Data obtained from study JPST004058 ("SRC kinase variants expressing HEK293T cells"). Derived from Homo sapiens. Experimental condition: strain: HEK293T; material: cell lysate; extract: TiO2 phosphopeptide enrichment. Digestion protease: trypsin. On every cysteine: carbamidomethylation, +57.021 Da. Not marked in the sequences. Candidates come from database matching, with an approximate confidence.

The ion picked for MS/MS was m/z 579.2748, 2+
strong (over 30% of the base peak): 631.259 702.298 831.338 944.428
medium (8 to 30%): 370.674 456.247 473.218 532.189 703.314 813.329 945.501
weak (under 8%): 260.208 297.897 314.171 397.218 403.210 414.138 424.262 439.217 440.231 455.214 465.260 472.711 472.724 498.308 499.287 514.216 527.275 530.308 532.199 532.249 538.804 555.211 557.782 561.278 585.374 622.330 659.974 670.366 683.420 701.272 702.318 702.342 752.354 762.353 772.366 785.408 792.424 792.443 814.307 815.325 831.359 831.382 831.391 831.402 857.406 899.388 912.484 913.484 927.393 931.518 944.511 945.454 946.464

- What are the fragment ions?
  m/z 532.189: y3
m/z 631.259: y4
m/z 702.298: y5
m/z 831.338: y6
m/z 944.428: y7
m/z 472.711: y7²⁺
m/z 456.247: b4
m/z 527.275: b5
m/z 813.329: y6-H2O
m/z 814.307: y6-NH3
m/z 927.393: y7-NH3
m/z 439.217: b4-NH3
m/z 499.287: a5
m/z 314.171: internal-IEA
m/z 414.138: internal-AVY[+79.9663]

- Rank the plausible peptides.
  NVIEAVY[+79.9663]NR - confident